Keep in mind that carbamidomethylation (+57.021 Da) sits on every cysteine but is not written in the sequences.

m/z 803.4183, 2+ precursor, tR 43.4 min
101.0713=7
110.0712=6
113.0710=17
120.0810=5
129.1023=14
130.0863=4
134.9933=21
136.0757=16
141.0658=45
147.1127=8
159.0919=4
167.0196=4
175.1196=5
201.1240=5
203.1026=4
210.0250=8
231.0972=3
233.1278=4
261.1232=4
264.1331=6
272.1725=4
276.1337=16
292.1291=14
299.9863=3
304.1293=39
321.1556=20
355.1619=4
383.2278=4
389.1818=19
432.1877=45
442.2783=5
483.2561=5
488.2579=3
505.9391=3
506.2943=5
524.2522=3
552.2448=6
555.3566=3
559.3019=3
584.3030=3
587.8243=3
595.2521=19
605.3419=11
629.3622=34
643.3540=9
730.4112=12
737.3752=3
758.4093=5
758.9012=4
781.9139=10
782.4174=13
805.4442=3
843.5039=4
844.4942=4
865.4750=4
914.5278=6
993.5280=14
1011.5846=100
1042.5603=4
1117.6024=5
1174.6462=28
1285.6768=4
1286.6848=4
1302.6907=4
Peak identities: [(1011.5846, "y9"), (432.1877, "b3"), (141.0658, "b1"), (304.1293, "b2"), (629.3622, "y5"), (1174.6462, "y10"), (595.2521, "b4"), (389.1818, "int. QYP"), (113.0710, "a1"), (136.0757, "Imm-Y"), (276.1337, "a2"), (129.1023, "y1-H2O"), (292.1291, "int. YQ"), (730.4112, "y6"), (147.1127, "y1"), (101.0713, "Imm-Q"), (552.2448, "int. YQYP"), (914.5278, "y8"), (264.1331, "int. YQ-CO"), (483.2561, "int. PEQK"), (506.2943, "y9++"), (1286.6848, "y11-NH3 isotope"), (130.0863, "y1-NH3"), (1285.6768, "y11-NH3"), (233.1278, "int. YP-CO"), (355.1619, "int. PEQ"), (261.1232, "int. YP"), (383.2278, "int. PALT"), (587.8243, "y10++")]
Top candidate: [Carbamyl]-PYQYPALTPEQKK, probability 0.99
PTMs: carbamylation on the N-terminus
Molecular formula: C74H112N18O22
Theoretical neutral mass: 1604.8199 Da
Matched intensity: 70%
Source protein: Fructose-bisphosphate aldolase A (ALDOA, P04075)
Taxon: Homo sapiens
Residues whose order the peaks leave open: A6-L7, P9-K12

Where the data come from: Taxon: Homo sapiens. Experimental condition: run type: fraction series; material: ureter tissue; clinical group: healthy; extract: whole tissue protein extract, OFFGel isoelectric focusing prefractionation, tryptic digest; method: Q Exactive, 120 min reversed-phase gradient, DDA; fraction: OFFGel fraction 10. The proteins had been digested by trypsin. Precursor fragmentation: HCD.